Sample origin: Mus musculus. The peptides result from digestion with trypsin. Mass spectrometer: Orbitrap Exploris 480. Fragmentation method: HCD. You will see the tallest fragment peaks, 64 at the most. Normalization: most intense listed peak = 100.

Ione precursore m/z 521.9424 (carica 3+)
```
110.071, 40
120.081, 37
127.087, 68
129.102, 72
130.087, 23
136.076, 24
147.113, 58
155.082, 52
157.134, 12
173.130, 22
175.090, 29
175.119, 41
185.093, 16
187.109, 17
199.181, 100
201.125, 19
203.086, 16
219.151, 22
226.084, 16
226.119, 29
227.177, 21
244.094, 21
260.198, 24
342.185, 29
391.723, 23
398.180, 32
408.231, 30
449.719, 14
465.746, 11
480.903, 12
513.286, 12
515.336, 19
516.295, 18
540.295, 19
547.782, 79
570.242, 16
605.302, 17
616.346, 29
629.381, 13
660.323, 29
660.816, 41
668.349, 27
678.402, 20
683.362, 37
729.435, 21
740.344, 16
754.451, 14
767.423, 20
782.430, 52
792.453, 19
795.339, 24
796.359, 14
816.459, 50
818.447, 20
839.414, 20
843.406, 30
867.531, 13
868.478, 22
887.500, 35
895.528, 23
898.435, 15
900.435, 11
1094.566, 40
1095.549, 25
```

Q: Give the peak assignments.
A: y_1 (175.119), y_4 (540.295), y_5 (668.349), y_6 (767.423), y_7 (868.478), y_9 (1094.566), y_9^2+ (547.782), y_10^2+ (605.302), b_2 (227.177), y_11-H2O^2+ (660.323), y_11-NH3^2+ (660.816), a_2 (199.181), imm H (110.071)

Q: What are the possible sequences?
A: LIQDPETVQHLDR
Chance of being right: 99%
Likely interfering peptide: GPASLQEAIR, charge 2, m/z 521.29; its peaks: b_2 (155.082), b_3 (226.119), y_5 (616.346), y_6 (729.435), y_7 (816.459), y_8 (887.500)